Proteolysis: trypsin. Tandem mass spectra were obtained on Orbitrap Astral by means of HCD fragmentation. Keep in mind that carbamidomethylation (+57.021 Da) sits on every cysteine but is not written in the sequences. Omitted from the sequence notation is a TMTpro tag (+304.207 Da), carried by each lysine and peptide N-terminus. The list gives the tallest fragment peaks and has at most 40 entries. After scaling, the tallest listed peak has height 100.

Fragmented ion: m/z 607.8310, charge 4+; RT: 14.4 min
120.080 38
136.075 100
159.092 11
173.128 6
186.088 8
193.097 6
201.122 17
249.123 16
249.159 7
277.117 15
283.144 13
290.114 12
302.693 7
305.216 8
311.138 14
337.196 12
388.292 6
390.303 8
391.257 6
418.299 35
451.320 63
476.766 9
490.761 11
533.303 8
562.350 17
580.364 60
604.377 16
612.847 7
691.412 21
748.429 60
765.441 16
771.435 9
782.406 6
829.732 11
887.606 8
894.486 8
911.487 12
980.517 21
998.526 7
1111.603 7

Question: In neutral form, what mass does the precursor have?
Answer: It is 2427.295 Da, since (m/z − 1.00728) × 4 gives that value.

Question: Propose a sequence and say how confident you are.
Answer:
#1 LWSGYSLLYFEGQEK (99%)

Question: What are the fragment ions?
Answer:
m/z 120.080: imm(F)
m/z 136.075: imm(Y)
m/z 159.092: imm(W)
m/z 173.128: internal SL-CO
m/z 186.088: internal GQ
m/z 201.122: internal SL
m/z 249.123: internal FE-CO
m/z 277.117: internal FE
m/z 283.144: internal YF-CO
m/z 305.216: whole tag
m/z 311.138: internal YF
m/z 390.303: a1
m/z 418.299: b1
m/z 451.320: y1
m/z 562.350: y2-H2O
m/z 580.364: y2
m/z 604.377: b2
m/z 691.412: b3
m/z 748.429: b4
m/z 765.441: y4
m/z 894.486: y5
m/z 911.487: b5
m/z 980.517: b6-H2O
m/z 998.526: b6
m/z 1111.603: b7